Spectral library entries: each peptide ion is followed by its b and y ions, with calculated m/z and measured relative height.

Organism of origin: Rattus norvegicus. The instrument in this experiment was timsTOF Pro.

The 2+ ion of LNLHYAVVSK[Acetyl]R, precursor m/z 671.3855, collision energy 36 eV
228.134|34(b2) 341.218|39(b3) 345.224|25(y2) 432.257|51(y3) 478.277|46(b4)
531.325|20(y4) 630.393|34(y5) 641.341|28(b5) 701.430|100(y6) 712.378|4(b6)
811.446|35(b7) 864.494|81(y7) 1001.553|16(y8) 1114.637|9(y9)

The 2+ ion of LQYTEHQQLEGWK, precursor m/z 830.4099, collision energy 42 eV
242.150|100(b2) 333.192|83(y2) 390.214|38(y3) 506.261|57(b4) 519.256|79(y4)
760.399|56(y6) 772.362|86(b6) 888.457|92(y7) 1141.564|94(b9) 1270.606|54(b10)
1418.670|39(y11) 1513.707|92(b12)

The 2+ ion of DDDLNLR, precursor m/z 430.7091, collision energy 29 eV
288.203|33(y2) 346.088|85(b3) 402.246|21(y3) 515.330|99(y4) 573.215|15(b5)
630.357|100(y5) 745.384|20(y6)

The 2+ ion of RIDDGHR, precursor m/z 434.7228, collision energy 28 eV
369.199|100(y3) 385.219|75(b3) 484.226|46(y4) 500.246|96(b4) 557.268|55(b5)
599.253|51(y5) 694.327|62(b6) 712.337|55(y6)

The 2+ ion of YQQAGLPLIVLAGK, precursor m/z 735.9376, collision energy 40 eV
204.134|4(y2) 275.171|17(y3) 292.129|38(b2) 388.255|26(y4) 420.188|48(b3)
487.324|23(y5) 491.225|18(b4) 548.246|8(b5) 600.408|16(y6) 661.330|16(b6)
713.492|9(y7) 758.383|5(b7) 810.545|100(y8) 871.467|5(b8) 923.629|23(y9)
980.650|48(y10) 984.551|8(b9) 1051.687|39(y11) 1083.620|7(b10) 1179.746|32(y12)
1196.704|2(b11)

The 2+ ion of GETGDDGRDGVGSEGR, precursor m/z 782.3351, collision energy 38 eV
232.140|93(y2) 448.215|100(y4) 460.167|97(b5) 505.237|75(y5) 604.305|96(y6)
632.216|76(b7) 661.326|72(y7) 776.353|52(y8) 788.317|98(b8) 903.344|97(b9)
960.365|37(b10) 1059.434|16(b11) 1332.530|90(b14)

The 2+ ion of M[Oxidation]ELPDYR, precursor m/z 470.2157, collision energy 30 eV
277.085|17(b2) 338.182|54(y2) 390.169|18(b3) 453.209|16(y3) 550.262|100(y4)
602.249|9(b5) 663.346|43(y5) 792.389|41(y6)